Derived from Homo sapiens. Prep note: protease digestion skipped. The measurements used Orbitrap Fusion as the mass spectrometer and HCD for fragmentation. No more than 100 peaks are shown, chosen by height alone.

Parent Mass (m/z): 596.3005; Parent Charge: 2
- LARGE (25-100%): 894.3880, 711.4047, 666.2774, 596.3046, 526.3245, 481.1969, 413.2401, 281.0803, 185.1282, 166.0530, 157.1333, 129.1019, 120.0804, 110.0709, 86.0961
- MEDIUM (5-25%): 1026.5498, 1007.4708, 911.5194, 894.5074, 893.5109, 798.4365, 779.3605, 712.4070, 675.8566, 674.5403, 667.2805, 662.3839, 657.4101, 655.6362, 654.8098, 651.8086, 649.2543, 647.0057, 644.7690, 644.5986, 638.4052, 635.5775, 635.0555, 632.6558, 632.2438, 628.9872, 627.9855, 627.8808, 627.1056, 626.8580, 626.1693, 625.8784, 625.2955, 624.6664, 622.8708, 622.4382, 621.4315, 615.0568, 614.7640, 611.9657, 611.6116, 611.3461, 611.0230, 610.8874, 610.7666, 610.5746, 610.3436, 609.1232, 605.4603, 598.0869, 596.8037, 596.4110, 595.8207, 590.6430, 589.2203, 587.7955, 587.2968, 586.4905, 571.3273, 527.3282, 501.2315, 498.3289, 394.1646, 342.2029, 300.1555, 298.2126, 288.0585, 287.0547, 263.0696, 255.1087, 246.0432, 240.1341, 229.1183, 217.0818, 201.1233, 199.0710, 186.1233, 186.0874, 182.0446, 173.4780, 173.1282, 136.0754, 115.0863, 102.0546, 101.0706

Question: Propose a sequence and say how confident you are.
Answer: ALIDLGQSIDM(ox)
How sure: 99%
Could also be: none found

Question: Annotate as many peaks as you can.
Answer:
281.0803 y2
86.0961 imm L/I
666.2774 y6
481.1969 y4
166.0530 y1
157.1333 a2
413.2401 b4
185.1282 b2
526.3245 b5
711.4047 b7
894.3880 y8
596.3046 p^2
217.0818 y2-CH4SO
1026.5498 b10
229.1183 internal ID
911.5194 b9
893.5109 b9-H2O
201.1233 internal SI
779.3605 y7
263.0696 y2-H2O
798.4365 b8
298.2126 b3
394.1646 y3
596.8037 p^2 M+1
173.1282 internal SI-CO
102.0546 y1-CH4SO
587.2968 p-H2O^2
649.2543 y6-NH3
667.2805 y6 M+1
342.2029 internal LID
587.7955 p-H2O^2 M+1
498.3289 a5
101.0706 imm Q
186.0874 internal GQ
1007.4708 y9
527.3282 b5 M+1
712.4070 b7 M+1
894.5074 b9-H2O M+1

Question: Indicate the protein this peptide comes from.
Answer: Mitotic checkpoint serine/threonine-protein kinase BUB1 (BUB1, O43683), residues 943 to 953.

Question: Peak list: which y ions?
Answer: y1, y2, y3, y4, y6, y7, y8 and y9.